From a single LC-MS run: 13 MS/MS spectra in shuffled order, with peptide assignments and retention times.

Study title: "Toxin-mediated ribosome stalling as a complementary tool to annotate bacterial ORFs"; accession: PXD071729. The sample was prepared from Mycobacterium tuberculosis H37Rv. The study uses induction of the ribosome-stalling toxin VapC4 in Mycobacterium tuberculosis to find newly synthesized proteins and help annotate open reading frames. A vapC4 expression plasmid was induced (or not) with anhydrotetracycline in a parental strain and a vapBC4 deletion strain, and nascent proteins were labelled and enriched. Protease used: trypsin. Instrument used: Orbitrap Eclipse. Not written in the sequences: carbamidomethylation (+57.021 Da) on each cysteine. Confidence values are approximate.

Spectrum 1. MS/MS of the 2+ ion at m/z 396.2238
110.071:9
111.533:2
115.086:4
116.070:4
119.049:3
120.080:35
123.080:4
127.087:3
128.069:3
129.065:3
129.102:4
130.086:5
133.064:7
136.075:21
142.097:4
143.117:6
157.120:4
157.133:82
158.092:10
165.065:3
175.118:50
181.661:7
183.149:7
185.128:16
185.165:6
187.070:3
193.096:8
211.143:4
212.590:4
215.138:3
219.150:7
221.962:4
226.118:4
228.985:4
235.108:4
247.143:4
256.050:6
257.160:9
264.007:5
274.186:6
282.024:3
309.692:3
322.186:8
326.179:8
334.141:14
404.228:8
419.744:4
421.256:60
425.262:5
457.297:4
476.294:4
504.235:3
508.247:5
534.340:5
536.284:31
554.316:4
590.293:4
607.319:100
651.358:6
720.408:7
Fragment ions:
- y1, 175.118
- y2, 274.186
- y3, 421.256
- y4, 536.284
- y5, 607.319
- y6, 720.408
- b2, 185.128
- y1-NH3, 158.092
- y2-NH3, 257.160
- y3-NH3, 404.228
- y5-NH3, 590.293
- a2, 157.133
- int(AD), 187.070
- int(FV-CO), 219.150
- int(FV), 247.143
- int(ADF), 334.141
- immonium F, 120.080
ID: ALADFVR, 0.99
Recorded at 64.9 min

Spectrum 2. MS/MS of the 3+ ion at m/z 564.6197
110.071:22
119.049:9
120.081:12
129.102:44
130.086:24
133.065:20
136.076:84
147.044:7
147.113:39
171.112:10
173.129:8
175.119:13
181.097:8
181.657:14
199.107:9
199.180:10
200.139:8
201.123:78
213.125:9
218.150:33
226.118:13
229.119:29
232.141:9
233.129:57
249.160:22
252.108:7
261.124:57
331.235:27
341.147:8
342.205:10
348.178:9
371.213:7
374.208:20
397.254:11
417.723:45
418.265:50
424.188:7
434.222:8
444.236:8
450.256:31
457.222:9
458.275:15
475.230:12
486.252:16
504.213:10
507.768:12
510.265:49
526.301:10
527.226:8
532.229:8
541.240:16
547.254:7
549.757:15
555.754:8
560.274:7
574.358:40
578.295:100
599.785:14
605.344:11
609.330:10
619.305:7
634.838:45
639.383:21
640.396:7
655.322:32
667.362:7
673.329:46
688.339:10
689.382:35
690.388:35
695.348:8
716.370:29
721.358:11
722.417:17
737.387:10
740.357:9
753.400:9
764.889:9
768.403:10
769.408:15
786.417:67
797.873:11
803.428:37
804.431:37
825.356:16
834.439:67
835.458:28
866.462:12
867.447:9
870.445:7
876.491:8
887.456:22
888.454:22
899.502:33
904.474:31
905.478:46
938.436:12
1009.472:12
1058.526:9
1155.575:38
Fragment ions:
- y1, 147.113
- y2, 218.150
- y3, 331.235
- y5, 609.330
- y6, 737.387
- y7, 834.439
- y7 2+, 417.723
- y8 2+, 486.252
- y9, 1058.526
- y10, 1155.575
- y10 2+, 578.295
- y11 2+, 634.838
- y12 2+, 716.370
- y13 2+, 764.889
- y13 3+, 510.265
- b2, 261.124
- b3, 424.188
- b6, 721.358
- y1-H2O, 129.102
- y1-NH3, 130.086
- y2-H2O, 200.139
- y2-NH3, 201.123
- a2, 233.129
- int(PYL), 374.208
- int(PQYD), 504.213
- immonium H, 110.071
- immonium Y, 136.076
ID: YPYLPSHPQYDLAK, 0.99
Recorded at 73.2 min

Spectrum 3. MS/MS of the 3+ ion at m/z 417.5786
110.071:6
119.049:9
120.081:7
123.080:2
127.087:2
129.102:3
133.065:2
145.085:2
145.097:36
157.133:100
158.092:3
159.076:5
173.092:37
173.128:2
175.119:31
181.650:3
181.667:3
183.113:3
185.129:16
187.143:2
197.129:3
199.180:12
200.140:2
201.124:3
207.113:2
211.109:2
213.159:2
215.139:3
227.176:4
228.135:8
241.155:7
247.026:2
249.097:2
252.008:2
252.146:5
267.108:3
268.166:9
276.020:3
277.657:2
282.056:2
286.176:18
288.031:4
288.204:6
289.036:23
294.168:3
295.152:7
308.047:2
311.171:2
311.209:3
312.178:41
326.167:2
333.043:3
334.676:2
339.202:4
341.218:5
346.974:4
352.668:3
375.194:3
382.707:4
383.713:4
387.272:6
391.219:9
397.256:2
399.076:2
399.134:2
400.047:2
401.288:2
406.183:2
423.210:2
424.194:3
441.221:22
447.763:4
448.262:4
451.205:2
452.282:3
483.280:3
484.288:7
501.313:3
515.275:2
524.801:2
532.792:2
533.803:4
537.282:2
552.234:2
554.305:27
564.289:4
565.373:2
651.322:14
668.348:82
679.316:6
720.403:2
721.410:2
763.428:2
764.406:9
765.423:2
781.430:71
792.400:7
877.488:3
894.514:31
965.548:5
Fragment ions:
- y1, 175.119
- y2, 312.178
- y3, 441.221
- y4, 554.305
- y4 2+, 277.657
- y5, 668.348
- y5 2+, 334.676
- y6, 781.430
- y6 2+, 391.219
- y7, 894.514
- y7 2+, 447.763
- y8, 965.548
- y8 2+, 483.280
- y9 2+, 533.803
- b2, 185.129
- b3, 286.176
- y1-NH3, 158.092
- y2-H2O, 294.168
- y2-NH3, 295.152
- y3-H2O, 423.210
- y3-NH3, 424.194
- y4-NH3, 537.282
- y5-NH3, 651.322
- y5-NH3 2+, 326.167
- y6-H2O, 763.428
- y6-NH3, 764.406
- y6-NH3 2+, 382.707
- y7-NH3, 877.488
- y9-H2O 2+, 524.801
- b3-H2O, 268.166
- b4-H2O, 339.202
- b5-H2O, 452.282
- b6-H2O, 565.373
- a2, 157.133
- int(TA-CO), 145.097
- int(TA), 173.092
- int(IT-CO), 187.143
- int(IT-H2O), 197.129
- int(LL-CO), 199.180
- int(LN-CO), 200.140
- int(IT), 215.139
- int(LL), 227.176
- int(LN), 228.135
- int(EH-H2O), 249.097
- int(EH), 267.108
- int(LLN), 341.218
- immonium H, 110.071
- y7 2+ isotope, 448.262
ID: AITALLNLEHR, 0.99
Recorded at 85.1 min

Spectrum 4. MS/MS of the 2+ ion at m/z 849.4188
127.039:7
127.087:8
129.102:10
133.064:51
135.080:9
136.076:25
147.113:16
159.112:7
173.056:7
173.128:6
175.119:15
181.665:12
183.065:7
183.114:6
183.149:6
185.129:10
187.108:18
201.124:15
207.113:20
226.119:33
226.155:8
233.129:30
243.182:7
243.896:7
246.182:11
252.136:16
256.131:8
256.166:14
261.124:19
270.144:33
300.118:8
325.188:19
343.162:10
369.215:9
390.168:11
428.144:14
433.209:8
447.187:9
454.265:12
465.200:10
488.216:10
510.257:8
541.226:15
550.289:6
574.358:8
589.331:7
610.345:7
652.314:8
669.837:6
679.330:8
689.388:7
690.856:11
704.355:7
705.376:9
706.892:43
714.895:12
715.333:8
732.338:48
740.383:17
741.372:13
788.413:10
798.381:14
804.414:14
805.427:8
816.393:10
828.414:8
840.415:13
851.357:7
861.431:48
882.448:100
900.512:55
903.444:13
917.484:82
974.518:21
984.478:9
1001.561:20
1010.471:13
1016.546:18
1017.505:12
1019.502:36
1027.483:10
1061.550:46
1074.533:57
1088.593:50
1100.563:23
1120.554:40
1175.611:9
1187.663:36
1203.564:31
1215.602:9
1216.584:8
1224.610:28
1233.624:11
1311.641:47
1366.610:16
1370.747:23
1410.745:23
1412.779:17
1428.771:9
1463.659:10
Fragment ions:
- y1, 175.119
- y7, 882.448
- y8, 1019.502
- y8 2+, 510.257
- y9, 1120.554
- y10, 1233.624
- y11 2+, 690.856
- b4, 465.200
- b6, 679.330
- b7, 816.393
- b9, 984.478
- y7-NH3 2+, 433.209
- b3-H2O, 300.118
- b4-H2O, 447.187
- b7-H2O, 798.381
- precursor-H2O 2+, 840.415
- immonium Y, 136.076
ID: TSEFLTHPAFTQYR, 0.99
Recorded at 76.2 min

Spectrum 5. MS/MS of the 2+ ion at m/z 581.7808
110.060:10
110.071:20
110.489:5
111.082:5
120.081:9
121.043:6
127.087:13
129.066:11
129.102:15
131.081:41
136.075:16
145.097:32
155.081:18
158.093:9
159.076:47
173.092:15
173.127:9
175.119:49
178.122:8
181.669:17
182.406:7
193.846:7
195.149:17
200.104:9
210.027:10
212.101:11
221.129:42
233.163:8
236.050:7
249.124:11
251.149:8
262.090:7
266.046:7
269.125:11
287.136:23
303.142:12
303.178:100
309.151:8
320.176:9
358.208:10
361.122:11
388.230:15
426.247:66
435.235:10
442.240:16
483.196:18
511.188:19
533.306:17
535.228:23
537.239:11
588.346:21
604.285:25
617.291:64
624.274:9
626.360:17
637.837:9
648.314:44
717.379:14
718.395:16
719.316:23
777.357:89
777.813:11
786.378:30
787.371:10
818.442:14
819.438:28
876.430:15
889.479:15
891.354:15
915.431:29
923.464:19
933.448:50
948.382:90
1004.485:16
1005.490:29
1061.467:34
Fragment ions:
- y1, 175.119
- y4, 535.228
- y5, 648.314
- y6, 777.357
- y7, 876.430
- y8, 933.448
- y9, 1004.485
- b2, 159.076
- b4, 287.136
- y1-NH3, 158.093
- y8-H2O, 915.431
- b3-H2O, 212.101
- b4-H2O, 269.125
- a2, 131.081
- int(AAG), 200.104
ID: SAAGVELCAER, 0.99
Recorded at 45.9 min

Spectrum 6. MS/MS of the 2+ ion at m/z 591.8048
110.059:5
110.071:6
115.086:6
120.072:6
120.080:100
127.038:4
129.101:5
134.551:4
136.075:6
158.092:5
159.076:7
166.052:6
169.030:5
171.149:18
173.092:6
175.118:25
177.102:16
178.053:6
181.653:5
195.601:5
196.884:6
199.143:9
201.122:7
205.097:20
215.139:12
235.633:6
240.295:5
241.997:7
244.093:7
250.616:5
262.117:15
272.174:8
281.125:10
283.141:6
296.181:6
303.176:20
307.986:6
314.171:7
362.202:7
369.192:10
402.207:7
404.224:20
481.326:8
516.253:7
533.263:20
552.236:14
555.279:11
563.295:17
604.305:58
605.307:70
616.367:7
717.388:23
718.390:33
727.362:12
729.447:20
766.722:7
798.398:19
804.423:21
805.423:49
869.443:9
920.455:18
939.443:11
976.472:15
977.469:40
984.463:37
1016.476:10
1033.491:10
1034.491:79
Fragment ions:
- y1, 175.118
- y4, 555.279
- y6, 727.362
- y7, 798.398
- y8, 869.443
- y9, 984.463
- b2, 199.143
- b3, 314.171
- y1-NH3, 158.092
- y10-H2O 2+, 533.263
- a2, 171.149
- immonium H, 110.071
ID: VVDAATAWHGR, 0.99
Probably co-isolated: FGGDSLAETQR, charge 2, m/z 590.78; its peaks: b2 205.097, b3 262.117, y2 303.176, y3 404.224, y5 604.305, y6 717.388, y7 804.423, y9 976.472, y10 1033.491
Recorded at 45.4 min

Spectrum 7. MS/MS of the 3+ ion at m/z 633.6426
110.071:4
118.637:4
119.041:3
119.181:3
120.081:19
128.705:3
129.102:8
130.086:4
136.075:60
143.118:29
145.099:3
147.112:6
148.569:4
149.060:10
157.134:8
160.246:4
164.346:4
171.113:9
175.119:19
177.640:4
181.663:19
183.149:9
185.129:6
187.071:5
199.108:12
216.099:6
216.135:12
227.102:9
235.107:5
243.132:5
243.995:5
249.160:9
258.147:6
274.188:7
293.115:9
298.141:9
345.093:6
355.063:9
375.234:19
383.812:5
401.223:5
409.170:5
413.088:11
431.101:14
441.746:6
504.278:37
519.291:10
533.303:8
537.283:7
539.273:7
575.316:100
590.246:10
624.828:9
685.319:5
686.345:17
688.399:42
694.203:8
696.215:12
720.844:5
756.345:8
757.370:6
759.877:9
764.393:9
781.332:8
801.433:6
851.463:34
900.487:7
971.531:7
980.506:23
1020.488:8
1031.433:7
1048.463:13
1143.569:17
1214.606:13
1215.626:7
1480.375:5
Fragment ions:
- y1, 175.119
- y3, 375.234
- y4, 504.278
- y5, 575.316
- y6, 688.399
- y7, 851.463
- y8, 980.506
- y9, 1143.569
- y10, 1214.606
- b2, 171.113
- b3, 258.147
- b7, 685.319
- b10, 1048.463
- b10-NH3, 1031.433
- a2, 143.118
- int(LA-CO), 157.134
- int(LA), 185.129
- int(PE-CO), 199.108
- int(PE), 227.102
- int(AY), 235.107
- int(YE), 293.115
- int(PEA), 298.141
- int(PEAYE), 590.246
- immonium Y, 136.075
ID: AVSSNPEAYEYLAESIR, 0.99
Recorded at 93.7 min

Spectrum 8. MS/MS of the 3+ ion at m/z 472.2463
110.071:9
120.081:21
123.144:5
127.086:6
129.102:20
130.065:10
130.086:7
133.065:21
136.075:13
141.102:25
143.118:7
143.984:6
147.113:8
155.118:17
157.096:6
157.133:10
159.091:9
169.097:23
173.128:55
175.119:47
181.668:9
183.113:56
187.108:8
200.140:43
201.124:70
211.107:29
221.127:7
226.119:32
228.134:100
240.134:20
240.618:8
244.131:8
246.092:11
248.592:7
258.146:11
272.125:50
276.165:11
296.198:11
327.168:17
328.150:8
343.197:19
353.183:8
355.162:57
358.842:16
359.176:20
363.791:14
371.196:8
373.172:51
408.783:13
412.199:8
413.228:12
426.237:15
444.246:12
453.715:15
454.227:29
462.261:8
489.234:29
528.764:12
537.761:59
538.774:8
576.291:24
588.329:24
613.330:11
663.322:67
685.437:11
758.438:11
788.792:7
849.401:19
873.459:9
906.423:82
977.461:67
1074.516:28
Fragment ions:
- y1, 175.119
- y2, 276.165
- y3, 413.228
- y4, 576.291
- y5, 663.322
- y6, 849.401
- y7, 906.423
- y7 2+, 453.715
- y8, 977.461
- y8 2+, 489.234
- y9, 1074.516
- y9 2+, 537.761
- y9 3+, 358.842
- b2, 228.134
- b2-NH3, 211.107
- a2, 200.140
- int(PA-CO), 141.102
- int(PA), 169.097
- int(PAG), 226.119
- int(PAGW), 412.199
- immonium H, 110.071
- immonium Y, 136.075
- immonium W, 159.091
- y9 3+ isotope, 359.176
ID: LNLPAGWSYHTR, 0.99
Recorded at 76.4 min

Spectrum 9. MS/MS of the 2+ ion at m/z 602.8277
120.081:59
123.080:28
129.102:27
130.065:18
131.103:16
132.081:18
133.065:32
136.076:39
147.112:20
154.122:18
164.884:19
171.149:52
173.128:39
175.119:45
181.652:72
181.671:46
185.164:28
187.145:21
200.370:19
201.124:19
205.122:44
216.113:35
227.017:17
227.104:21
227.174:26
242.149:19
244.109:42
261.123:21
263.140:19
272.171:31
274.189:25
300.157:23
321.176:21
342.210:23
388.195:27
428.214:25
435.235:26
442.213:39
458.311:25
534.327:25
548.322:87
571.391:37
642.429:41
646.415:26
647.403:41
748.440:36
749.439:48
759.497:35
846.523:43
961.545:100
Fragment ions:
- y1, 175.119
- y2, 274.189
- y4, 458.311
- y5, 571.391
- y6, 642.429
- y8, 846.523
- y9, 961.545
- b2, 244.109
- a2, 216.113
- immonium F, 120.081
ID: GWDGFALALVR, 0.99
Probably co-isolated: DALQLVSDDVTVLYPR, charge 3, m/z 601.99; its peaks: y2 272.171, b3 300.157, b4 428.214, y3 435.235, y4 548.322, y6 748.440
Recorded at 106.7 min

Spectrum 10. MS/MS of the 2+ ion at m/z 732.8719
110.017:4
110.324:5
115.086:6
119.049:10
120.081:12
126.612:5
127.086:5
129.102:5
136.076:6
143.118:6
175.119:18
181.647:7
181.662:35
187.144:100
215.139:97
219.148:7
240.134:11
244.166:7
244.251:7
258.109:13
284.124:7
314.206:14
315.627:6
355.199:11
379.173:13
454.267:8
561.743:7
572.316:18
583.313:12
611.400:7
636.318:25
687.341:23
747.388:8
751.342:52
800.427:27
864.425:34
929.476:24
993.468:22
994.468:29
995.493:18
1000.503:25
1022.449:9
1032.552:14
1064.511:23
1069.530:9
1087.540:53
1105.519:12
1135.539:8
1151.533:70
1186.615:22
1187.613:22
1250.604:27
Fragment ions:
- y1, 175.119
- y3, 379.173
- y6, 636.318
- y7, 751.342
- y8, 864.425
- y9, 993.468
- y10, 1064.511
- y11, 1151.533
- y12, 1250.604
- b2, 215.139
- b3, 314.206
- y6-CH4SO, 572.316
- y7-CH4SO, 687.341
- y8-CH4SO, 800.427
- y10-CH4SO, 1000.503
- y11-CH4SO, 1087.540
- y12-CH4SO, 1186.615
- b5-H2O, 454.267
- b6-H2O, 583.313
- a2, 187.144
- y12-CH4SO isotope, 1187.613
ID: TLVSAELDGSLGM(ox)R, 0.99
Recorded at 78.2 min

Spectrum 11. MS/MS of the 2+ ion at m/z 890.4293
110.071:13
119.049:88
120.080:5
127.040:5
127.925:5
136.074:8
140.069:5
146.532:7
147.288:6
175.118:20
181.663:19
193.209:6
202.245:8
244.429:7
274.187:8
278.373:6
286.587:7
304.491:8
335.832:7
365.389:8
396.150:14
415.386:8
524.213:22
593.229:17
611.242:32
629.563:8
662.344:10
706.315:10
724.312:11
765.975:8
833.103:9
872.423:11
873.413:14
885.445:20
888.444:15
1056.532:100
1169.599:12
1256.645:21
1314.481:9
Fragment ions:
- y1, 175.118
- y2, 274.187
- y6, 662.344
- y8, 888.444
- y10, 1056.532
- y11, 1169.599
- y12, 1256.645
- b3, 396.150
- b4, 524.213
- b5, 611.242
- b6, 724.312
- b5-H2O, 593.229
- b6-H2O, 706.315
- immonium H, 110.071
ID: (ac)-SEHQSLPAPEASTEVR, 0.99
Recorded at 56.6 min

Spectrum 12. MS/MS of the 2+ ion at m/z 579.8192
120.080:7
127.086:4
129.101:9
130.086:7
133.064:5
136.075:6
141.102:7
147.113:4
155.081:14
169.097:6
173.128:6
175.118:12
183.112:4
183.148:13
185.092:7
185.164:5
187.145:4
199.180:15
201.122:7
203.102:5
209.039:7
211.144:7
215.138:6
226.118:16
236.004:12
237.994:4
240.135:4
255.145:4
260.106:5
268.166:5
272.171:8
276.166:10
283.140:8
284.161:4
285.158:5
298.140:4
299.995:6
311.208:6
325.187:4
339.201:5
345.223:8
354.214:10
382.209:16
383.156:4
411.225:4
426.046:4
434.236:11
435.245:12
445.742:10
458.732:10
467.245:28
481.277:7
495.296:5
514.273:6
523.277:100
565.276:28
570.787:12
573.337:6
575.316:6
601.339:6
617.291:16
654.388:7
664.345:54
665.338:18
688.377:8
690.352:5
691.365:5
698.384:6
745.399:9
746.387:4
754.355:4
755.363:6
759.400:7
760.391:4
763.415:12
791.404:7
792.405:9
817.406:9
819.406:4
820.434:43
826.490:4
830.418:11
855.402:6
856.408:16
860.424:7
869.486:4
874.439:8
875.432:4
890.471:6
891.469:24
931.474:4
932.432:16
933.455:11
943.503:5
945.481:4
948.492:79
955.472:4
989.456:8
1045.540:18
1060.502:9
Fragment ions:
- y1, 175.118
- y2, 276.166
- y4, 434.236
- y5, 565.276
- y6, 664.345
- y7, 763.415
- y7 2+, 382.209
- y8, 820.434
- y9, 891.469
- y10, 948.492
- y11, 1045.540
- y11 2+, 523.277
- b2, 211.144
- b3, 268.166
- b4, 339.201
- b6, 495.296
- y7-H2O, 745.399
- y7-NH3, 746.387
- y9-NH3, 874.439
- y10-NH3, 931.474
- y11-H2O 2+, 514.273
- a2, 183.148
- a4, 311.208
- int(PG-CO), 127.086
- int(PG), 155.081
- int(TT-H2O), 185.092
- int(TT), 203.102
- int(PGA), 226.118
- int(PGAG), 283.140
- int(GAGV), 285.158
- int(PGAGVV), 481.277
ID: LPGAGVVMGTTR, 0.99
Recorded at 64.7 min

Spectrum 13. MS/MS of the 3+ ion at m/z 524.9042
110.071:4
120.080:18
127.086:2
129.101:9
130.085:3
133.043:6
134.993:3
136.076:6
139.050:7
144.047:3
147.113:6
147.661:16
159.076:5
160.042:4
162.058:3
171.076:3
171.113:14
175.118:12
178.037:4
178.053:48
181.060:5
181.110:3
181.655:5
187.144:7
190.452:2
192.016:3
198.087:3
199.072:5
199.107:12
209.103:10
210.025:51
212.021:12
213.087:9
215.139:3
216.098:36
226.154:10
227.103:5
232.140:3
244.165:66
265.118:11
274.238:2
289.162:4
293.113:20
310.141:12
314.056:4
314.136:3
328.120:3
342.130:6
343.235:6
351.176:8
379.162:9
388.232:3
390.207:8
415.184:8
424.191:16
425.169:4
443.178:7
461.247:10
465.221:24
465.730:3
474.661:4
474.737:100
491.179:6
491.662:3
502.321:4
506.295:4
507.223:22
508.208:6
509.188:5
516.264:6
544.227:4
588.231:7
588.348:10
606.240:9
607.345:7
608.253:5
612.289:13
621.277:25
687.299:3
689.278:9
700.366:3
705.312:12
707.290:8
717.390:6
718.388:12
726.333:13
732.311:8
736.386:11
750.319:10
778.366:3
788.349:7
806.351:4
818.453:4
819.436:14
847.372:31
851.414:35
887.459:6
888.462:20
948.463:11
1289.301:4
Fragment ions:
- y1, 175.118
- y2, 232.140
- y4, 390.207
- y5, 461.247
- y6, 621.277
- y7, 750.319
- y8, 847.372
- y8 2+, 424.191
- b2, 209.103
- b4, 351.176
- b5, 465.221
- b6, 612.289
- b7, 726.333
- y7-H2O, 732.311
- y8-H2O 2+, 415.184
- b8-NH3, 806.351
- a2, 181.110
- int(SAG-H2O), 198.087
- int(SAG), 216.098
- immonium H, 110.071
- immonium F, 120.080
- immonium C(cam), 133.043
ID: HAAANFNPECASAGR, 0.99
Recorded at 41.8 min